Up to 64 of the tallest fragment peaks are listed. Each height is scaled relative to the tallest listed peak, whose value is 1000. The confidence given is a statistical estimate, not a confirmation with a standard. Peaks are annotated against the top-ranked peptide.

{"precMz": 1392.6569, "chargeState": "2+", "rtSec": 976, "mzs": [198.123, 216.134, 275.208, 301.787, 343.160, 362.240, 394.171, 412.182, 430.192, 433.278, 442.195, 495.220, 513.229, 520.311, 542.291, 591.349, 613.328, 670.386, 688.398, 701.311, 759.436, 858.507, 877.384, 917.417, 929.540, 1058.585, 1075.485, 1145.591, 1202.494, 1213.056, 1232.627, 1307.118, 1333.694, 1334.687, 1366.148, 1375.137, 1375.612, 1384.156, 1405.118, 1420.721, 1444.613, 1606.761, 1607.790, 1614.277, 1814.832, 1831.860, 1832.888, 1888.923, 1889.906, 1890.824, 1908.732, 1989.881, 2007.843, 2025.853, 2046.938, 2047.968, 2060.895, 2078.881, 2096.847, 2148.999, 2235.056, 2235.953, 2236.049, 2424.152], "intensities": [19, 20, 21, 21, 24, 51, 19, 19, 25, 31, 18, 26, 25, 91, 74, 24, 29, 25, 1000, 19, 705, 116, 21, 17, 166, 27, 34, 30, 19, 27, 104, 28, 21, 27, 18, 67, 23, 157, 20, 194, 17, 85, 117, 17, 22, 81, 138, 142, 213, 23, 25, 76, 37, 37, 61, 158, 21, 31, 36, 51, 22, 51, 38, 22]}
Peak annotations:
198.123,int(SK-H2O)
216.134,int(SK)
275.208,y2
343.160,b4-H2O
362.240,y3
430.192,b5-H2O
433.278,y4
520.311,y5
542.291,int(PASASK)
591.349,y6
670.386,y7-H2O
688.398,y7
759.436,y8
858.507,y9
877.384,b10-H2O
929.540,y10
1058.585,y11
1232.627,y13
1333.694,y14
1334.687,y14 13C
1384.156,precursor-NH3++
1420.721,y15
1606.761,y17
1832.888,y19
1889.906,y20
2007.843,b22-H2O
2025.853,b22
2047.968,y22
2078.881,b23-H2O
2148.999,y23
2236.049,y24
2424.152,y26
Ranking:
  ATSTSTSTGTGPEGESTSSEAVAPASASKK, 99%
Modified residues: none; Elemental formula: C111H186N32O51; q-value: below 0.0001; Species: Sordaria macrospora; Residues whose order the peaks leave open: A1-T4, S5-T6, G9-T10, P12-E13, G14-E15

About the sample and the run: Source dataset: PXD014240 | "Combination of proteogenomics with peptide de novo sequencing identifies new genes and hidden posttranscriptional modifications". Sample from Sordaria macrospora. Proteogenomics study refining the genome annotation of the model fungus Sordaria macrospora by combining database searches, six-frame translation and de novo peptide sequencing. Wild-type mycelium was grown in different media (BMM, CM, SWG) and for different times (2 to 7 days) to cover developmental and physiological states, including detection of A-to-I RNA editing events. The sample: strain: R19027 (wild type); genotype: wild type; genome: PRJNA391581; material: mycelium; time: 7 days; medium: BMM liquid medium; method: trypsin digestion, pH 8. Protein digestion was performed with trypsin.